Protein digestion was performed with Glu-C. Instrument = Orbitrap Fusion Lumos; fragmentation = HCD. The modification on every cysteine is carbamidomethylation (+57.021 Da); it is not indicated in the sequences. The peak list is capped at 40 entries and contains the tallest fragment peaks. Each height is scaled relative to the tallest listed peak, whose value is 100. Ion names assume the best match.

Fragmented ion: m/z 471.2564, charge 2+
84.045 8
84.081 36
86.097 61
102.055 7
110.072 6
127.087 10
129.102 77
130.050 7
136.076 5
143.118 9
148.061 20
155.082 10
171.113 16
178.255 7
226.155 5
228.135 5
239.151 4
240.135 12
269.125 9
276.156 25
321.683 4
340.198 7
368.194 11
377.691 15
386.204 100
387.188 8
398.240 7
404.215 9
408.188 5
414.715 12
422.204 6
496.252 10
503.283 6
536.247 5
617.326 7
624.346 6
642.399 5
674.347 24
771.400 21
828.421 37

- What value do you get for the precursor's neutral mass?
  Computed: 940.498 Da. Method: (m/z − 1.00728) × 2.

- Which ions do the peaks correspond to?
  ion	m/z
y(1)	148.061
y(2)	276.156
y(3)	404.215
y(4)	503.283
y(5)	617.326
y(6)	674.347
y(7)	771.400
y(7)^2	386.204
y(8)	828.421
y(8)^2	414.715
b(2)	171.113
y(1)-H2O	130.050
y(3)-NH3	387.188
y(7)-NH3^2	377.691
b(5)-NH3	422.204
a(2)	143.118
internal-GP-CO	127.087
internal-GP	155.082
internal-VQ	228.135
internal-PGN	269.125
internal-PGNV	368.194
internal-PGNVQ	496.252
internal-PGNVQK	624.346
imm. E-H2O	84.045
imm. K-NH3	84.081
imm. L/I	86.097
imm. E	102.055

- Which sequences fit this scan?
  {"LGPGNVQKE": "secure"}